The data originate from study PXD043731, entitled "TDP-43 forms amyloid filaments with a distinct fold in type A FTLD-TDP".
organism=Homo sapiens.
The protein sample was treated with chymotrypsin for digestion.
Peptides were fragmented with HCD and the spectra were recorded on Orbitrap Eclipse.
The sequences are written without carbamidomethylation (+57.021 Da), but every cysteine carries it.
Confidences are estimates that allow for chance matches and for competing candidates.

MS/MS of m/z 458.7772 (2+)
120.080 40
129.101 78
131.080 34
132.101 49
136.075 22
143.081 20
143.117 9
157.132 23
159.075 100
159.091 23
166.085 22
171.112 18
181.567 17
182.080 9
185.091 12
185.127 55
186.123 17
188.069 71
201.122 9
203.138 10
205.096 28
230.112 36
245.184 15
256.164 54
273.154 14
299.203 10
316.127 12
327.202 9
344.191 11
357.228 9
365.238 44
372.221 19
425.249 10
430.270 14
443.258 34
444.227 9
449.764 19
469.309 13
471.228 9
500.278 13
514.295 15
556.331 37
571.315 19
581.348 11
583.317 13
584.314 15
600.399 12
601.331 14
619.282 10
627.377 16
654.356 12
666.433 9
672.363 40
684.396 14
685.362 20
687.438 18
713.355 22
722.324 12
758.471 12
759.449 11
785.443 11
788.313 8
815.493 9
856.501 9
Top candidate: TGASGKVALL
Certainty: near certain, 98%
PTMs: none
Calculated monoisotopic mass: 915.5389 Da
Error: +1.0 ppm
Share of listed intensity explained: 32%
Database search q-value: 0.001
Protein: Thiol S-methyltransferase TMT1B (TMT1B, Q6UX53)
Protein positions: 66-75
Protein's organism: Homo sapiens
Precursor neutral mass: 915.540 Da
Ions assigned: y1 +L (132.101), y2 +L (245.184), y6 (600.399), y7 +S (687.438), y8 +A (758.471), y9 +G (815.493), b2 +TG (159.075), b3 +A (230.112), b7 (601.331), b8 +A (672.363), b9 +L (785.443), b7-H2O (583.317), b8-H2O (654.356), a2 (131.080), precursor-H2O^2 (449.764), internal SGK (273.154), internal KVA (299.203), internal ASGK (344.191), internal SGKV (372.221)